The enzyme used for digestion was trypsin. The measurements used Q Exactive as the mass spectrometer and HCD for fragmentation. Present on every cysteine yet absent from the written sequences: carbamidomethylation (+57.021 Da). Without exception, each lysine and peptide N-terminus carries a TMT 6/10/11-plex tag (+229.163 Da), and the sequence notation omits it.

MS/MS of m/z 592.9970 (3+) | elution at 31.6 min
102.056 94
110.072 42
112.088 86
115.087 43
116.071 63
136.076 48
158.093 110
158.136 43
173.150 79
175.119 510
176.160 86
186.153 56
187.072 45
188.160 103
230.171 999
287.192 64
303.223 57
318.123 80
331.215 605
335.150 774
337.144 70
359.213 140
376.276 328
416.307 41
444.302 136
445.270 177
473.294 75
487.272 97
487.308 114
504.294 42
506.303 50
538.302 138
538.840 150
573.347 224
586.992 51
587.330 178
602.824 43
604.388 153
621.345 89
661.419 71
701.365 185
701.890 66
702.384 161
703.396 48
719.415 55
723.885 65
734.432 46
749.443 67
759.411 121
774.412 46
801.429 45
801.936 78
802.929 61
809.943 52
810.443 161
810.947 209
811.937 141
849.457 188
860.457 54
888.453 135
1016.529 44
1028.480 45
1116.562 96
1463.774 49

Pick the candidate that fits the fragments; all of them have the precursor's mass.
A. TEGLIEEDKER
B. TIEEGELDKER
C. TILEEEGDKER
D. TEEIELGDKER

Which one? B, TIEEGELDKER. Matched b and y ions stand at 6 for A, 14 for B, 7 for C and 8 for D.

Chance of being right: 0.99
Fragment matches: 102.06 is Imm-E; 112.09 is Imm-R-NH3; 158.09 is y1-NH3; 175.12 is y1; 230.17 is whole tag; 303.22 is a1; 331.22 is b1; 416.31 is a2; 444.30 is b2; 445.27 is y5²⁺; 538.30 is y7²⁺; 573.35 is b3; 586.99 is parent-H2O³⁺; 602.82 is y8²⁺; 661.42 is y3; 702.38 is b4; 723.89 is y10²⁺; 759.41 is b5; 801.94 is b10²⁺; 860.46 is a6; 888.45 is b6; 1116.56 is b8